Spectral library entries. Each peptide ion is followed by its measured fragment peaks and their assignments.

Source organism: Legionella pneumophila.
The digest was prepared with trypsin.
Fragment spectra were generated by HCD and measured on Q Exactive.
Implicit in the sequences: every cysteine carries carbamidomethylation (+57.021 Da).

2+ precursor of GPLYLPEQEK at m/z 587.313
102.056 108 = imm. E / 110.072 128 / 120.081 107 / 127.087 423 = a2 /
129.066 123 / 129.103 273 = y1-H2O / 130.087 116 = y1-NH3 / 136.076 147 = imm. Y /
147.113 252 = y1 / 155.082 754 = b2 / 196.145 314 / 197.129 452 /
201.087 324 / 214.155 607 / 224.140 158 / 240.171 122 = a3 /
242.150 151 / 248.161 305 / 268.166 355 = b3 / 293.113 137 /
296.161 133 / 347.229 153 / 355.162 136 = internal PEQ / 386.207 101 = y3-H2O /
403.234 145 / 460.314 171 / 484.204 129 = internal PEQE / 516.319 110 /
577.844 321 / 618.347 102 / 630.310 1000 = y5 / 660.430 170 /
695.373 112 / 731.467 340 / 743.395 402 = y6 / 808.458 139 /
860.510 163 / 906.459 366 = y7 / 931.548 409 / 1019.543 151 = y8
Conf.: very strong